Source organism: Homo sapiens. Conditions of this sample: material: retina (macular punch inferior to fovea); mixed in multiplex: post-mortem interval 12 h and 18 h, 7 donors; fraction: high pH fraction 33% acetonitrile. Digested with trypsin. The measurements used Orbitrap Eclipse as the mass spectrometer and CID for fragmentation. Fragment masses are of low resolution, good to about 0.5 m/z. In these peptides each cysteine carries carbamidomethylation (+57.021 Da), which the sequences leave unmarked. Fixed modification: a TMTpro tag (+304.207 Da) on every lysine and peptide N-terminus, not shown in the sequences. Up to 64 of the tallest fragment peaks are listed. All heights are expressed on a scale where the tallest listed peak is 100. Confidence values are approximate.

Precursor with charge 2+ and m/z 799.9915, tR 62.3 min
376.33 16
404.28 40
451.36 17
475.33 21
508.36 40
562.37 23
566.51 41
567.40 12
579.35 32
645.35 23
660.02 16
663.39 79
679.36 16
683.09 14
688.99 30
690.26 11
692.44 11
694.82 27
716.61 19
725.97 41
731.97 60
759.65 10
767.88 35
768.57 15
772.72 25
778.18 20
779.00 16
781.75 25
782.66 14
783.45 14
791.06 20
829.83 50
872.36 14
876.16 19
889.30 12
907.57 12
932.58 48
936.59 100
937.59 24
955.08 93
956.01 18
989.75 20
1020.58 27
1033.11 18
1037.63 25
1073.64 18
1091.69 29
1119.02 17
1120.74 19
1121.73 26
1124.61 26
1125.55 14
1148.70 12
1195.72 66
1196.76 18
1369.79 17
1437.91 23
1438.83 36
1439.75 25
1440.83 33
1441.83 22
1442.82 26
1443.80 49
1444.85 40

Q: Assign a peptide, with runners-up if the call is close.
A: VASTPFLAGK - 99%

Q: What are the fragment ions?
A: 376.33 a1 | 404.28 b1 | 451.36 y1 | 475.33 b2 | 508.36 y2 | 562.37 b3 | 579.35 y3 | 645.35 b4-H2O | 663.39 b4 | 692.44 y4 | 791.06 precursor-H2O++ | 907.57 b6 | 936.59 y6 | 937.59 y6 M+1 | 1020.58 b7 | 1037.63 y7 | 1073.64 b8-H2O | 1091.69 b8 | 1124.61 y8 | 1125.55 y8 M+1 | 1148.70 b9 | 1195.72 y9 | 1196.76 y9 M+1

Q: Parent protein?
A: ABC-type organic anion transporter ABCA8 (ABCA8, O94911), residues 93 to 102.

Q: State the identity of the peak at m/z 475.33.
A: The signal at m/z 475.33 corresponds to b2, namely the first 2 residues (VA), charge 1+.

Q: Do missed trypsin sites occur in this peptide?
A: Count: 0.

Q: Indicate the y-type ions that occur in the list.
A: y1, y2, y3, y4, y6, y7, y8 and y9.